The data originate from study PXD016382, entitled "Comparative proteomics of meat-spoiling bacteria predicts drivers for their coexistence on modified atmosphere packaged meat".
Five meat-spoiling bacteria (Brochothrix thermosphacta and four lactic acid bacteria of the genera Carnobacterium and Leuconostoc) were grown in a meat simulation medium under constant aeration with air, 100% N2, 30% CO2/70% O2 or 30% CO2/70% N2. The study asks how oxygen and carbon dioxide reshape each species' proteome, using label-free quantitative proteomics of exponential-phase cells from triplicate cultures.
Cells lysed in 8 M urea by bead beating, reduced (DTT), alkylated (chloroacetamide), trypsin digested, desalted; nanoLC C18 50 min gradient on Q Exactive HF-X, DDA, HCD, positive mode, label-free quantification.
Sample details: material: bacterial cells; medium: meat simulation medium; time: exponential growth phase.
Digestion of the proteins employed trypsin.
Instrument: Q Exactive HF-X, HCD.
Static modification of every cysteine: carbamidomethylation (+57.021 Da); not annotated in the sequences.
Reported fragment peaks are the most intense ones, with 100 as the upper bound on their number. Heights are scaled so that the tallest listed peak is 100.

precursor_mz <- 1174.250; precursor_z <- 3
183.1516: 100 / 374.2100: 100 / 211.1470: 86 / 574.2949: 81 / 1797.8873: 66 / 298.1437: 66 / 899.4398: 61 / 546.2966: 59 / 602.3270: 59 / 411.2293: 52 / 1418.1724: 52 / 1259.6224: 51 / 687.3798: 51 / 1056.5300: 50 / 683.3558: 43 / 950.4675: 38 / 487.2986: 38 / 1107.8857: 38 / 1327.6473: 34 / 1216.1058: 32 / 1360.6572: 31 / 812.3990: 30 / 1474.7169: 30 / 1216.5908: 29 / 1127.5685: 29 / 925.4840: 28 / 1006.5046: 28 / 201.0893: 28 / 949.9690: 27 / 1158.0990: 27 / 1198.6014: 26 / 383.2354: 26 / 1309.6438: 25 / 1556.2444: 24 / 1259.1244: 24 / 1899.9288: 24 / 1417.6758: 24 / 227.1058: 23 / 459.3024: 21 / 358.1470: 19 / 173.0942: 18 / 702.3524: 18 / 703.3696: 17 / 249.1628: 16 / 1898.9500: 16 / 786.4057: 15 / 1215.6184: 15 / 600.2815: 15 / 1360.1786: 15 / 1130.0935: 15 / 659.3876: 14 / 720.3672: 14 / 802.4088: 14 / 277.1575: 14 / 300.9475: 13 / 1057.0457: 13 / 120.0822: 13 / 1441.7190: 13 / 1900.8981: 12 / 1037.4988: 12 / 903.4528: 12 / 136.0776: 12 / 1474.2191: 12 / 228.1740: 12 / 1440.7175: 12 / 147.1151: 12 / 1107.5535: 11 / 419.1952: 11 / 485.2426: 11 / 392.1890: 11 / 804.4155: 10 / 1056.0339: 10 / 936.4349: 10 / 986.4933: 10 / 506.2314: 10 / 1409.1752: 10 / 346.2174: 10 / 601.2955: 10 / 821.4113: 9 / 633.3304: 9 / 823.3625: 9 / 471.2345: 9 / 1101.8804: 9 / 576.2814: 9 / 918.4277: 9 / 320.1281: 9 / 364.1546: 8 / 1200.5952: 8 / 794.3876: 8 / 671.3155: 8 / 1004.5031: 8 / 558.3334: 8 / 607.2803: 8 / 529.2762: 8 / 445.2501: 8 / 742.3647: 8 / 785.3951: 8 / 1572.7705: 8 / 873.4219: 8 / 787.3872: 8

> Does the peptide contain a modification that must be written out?
Yes, the peptide bears deamidation on N11.

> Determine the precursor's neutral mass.
Neutral mass: 3519.728 Da; formula: (m/z − 1.00728) × 3.

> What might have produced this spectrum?
AEPIYIDTTSN[Deamidated]GFVLTPEMIEAAMLEHGDQVK (confident)

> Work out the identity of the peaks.
120.08: F immonium
136.08: Y immonium
147.12: y1+
173.09: a2+
201.09: b2+
228.17: y2-H2O+
298.14: b3+
320.13: internal-N[Deamidated]GF
358.15: internal-PEM
374.21: internal-PIY
383.24: a4+
392.19: internal-YID
411.23: b4+
419.20: internal-N[Deamidated]GFV
471.23: internal-PEMI
487.30: internal-PIYI
529.28: y5-NH3+
546.30: y5+
574.29: b5+
600.28: internal-PEMIE
602.33: internal-PIYID
659.39: a6+
671.32: internal-PEMIEA
683.36: y6+
687.38: b6+
794.39: y7-H2O+
802.41: b7+
812.40: y7+
899.44: y16++
903.45: b8+
925.48: y8+
949.97: y17++
950.47: y17++ isotope
986.49: b9-H2O+
1004.50: b9+
1006.50: y18++
1056.03: y19++
1056.53: y9+
1107.55: y30+++
1107.89: y30+++ isotope
1127.57: y10+
1158.10: y21++
1198.60: y11+
1215.62: y22++
1259.12: y23++
1259.62: y23++ isotope
1309.64: y24++
1327.65: y12+
1360.18: y25++
1409.18: y26-NH3++
1417.68: y26++
1418.17: y26++ isotope
1440.72: y13+
1441.72: y13+ isotope
1474.22: y27++
1474.72: y27++ isotope
1797.89: y16+